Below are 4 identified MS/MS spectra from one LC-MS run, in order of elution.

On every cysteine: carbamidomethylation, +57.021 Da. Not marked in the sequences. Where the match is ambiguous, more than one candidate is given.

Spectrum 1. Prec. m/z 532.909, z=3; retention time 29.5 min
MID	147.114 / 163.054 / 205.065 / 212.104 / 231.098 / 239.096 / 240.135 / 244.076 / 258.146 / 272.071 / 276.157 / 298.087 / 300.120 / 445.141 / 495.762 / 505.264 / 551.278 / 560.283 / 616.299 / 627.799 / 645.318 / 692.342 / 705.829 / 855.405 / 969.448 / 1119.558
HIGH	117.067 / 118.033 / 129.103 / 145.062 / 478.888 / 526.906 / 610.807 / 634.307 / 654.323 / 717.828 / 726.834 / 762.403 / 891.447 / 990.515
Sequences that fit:
1. (ac)-SCSTEVEKETQEK (confidence 0.99)
Elemental formula: C63H105N17O29S | Protein's organism: Homo sapiens | Order not fixed by the main ion series: S1-C2, T10-Q11
Labelled peaks: 147.114 is y1+, 276.157 is y2+, 505.264 is y4+, 634.307 is y5+, 762.403 is y6+, 891.447 is y7+, 990.515 is y8+, 495.762 is y8++, 1119.558 is y9+, 560.283 is y9++, 610.807 is y10++, 654.323 is y11++, 129.103 is y1-H2O+, 258.146 is y2-H2O+, 616.299 is y5-H2O+, 551.278 is y9-H2O++, 645.318 is y11-H2O++, 272.071 is b2-H2O+, 526.906 is precursor-H2O+++, 231.098 is int TE

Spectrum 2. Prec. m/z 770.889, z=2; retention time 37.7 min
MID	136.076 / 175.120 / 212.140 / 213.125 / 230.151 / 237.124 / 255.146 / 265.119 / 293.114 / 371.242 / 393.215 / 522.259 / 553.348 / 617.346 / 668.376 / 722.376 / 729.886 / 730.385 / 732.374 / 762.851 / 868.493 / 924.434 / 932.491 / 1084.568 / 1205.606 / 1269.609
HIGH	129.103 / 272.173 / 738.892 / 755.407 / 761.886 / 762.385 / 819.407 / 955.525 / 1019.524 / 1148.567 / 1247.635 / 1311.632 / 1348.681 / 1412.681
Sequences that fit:
1. KTYESLSDM(ox)VVPR (confidence 0.99)
Elemental formula: C66H109N17O23S | Protein's organism: Homo sapiens | Order not fixed by the main ion series: M9-V10
Labelled peaks: 175.120 is y1+, 272.173 is y2+, 371.242 is y3+, 617.346 is y5+, 732.374 is y6+, 819.407 is y7+, 932.491 is y8+, 1019.524 is y9+, 1148.567 is y10+, 1311.632 is y11+, 1412.681 is y12+, 230.151 is b2+, 393.215 is b3+, 522.259 is b4+, 722.376 is b6+, 924.434 is b8+, 1269.609 is b11+, 255.146 is y2-NH3+, 553.348 is y5-CH4SO+, 668.376 is y6-CH4SO+, 755.407 is y7-CH4SO+, 868.493 is y8-CH4SO+, 955.525 is y9-CH4SO+, 1084.568 is y10-CH4SO+, 1247.635 is y11-CH4SO+, 1348.681 is y12-CH4SO+, 212.140 is b2-H2O+, 213.125 is b2-NH3+, 1205.606 is b11-CH4SO+, 738.892 is precursor-CH4SO++, 761.886 is precursor-H2O++, 762.385 is precursor-NH3++, 237.124 is int TY-CO, 265.119 is int TY, 293.114 is int YE, 136.076 is Imm-Y

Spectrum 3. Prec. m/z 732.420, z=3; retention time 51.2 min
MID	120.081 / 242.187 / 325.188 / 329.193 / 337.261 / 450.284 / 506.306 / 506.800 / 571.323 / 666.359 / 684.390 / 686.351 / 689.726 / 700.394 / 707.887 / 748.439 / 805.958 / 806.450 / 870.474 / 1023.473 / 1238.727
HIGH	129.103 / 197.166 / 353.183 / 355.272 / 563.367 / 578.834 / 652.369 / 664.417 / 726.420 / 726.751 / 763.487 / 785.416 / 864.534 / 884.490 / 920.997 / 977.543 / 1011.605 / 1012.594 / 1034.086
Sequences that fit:
1. KLITEDKEGGLFTVTLFRK (confidence 0.99)
Elemental formula: C101H167N25O29 | Protein's organism: Homo sapiens | Order not fixed by the main ion series: G9-L11, F17-K19
Labelled peaks: 450.284 is y3+, 563.367 is y4+, 664.417 is y5+, 763.487 is y6+, 864.534 is y7+, 1011.605 is y8+, 506.306 is y8++, 1238.727 is y11+, 684.390 is y12++, 748.439 is y13++, 805.958 is y14++, 870.474 is y15++, 920.997 is y16++, 977.543 is y17++, 1034.086 is y18++, 689.726 is y18+++, 242.187 is b2+, 355.272 is b3+, 700.394 is b6+, 129.103 is y1-H2O+, 337.261 is b3-H2O+, 707.887 is b13-H2O++, 726.420 is precursor-H2O+++, 726.751 is precursor-NH3+++, 120.081 is Imm-F

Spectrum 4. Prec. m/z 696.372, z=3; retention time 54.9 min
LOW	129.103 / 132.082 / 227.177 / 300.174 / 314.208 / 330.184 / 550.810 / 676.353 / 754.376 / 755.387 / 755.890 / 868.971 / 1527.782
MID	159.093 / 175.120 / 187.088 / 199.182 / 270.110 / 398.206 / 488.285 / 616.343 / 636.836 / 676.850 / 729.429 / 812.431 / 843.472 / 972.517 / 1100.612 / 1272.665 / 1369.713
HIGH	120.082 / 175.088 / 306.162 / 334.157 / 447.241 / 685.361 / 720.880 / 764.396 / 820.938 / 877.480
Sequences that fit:
1. FWLISAPGDKENLQALER (confidence 0.99)
Elemental formula: C95H147N25O28 | Protein's organism: Homo sapiens | Order not fixed by the main ion series: F1-W2, G8-D9, A15-E17
Labelled peaks: 175.120 is y1+, 488.285 is y4+, 616.343 is y5+, 729.429 is y6+, 843.472 is y7+, 972.517 is y8+, 1100.612 is y9+, 550.810 is y9++, 1272.665 is y11+, 636.836 is y11++, 1369.713 is y12+, 685.361 is y12++, 720.880 is y13++, 1527.782 is y14+, 764.396 is y14++, 820.938 is y15++, 877.480 is y16++, 334.157 is b2+, 447.241 is b3+, 676.353 is y12-H2O++, 676.850 is y12-NH3++, 755.387 is y14-H2O++, 812.431 is y15-NH3++, 868.971 is y16-NH3++, 306.162 is a2+, 199.182 is int LI-CO, 227.177 is int LI, 270.110 is int PGD, 300.174 is int WL, 314.208 is int LIS, 398.206 is int PGDK, 120.082 is Imm-F, 159.093 is Imm-W, 755.890 is y14-H2O++ 13C

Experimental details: In terms of species, the sample is from Homo sapiens. The spectra were recorded with HCD fragmentation.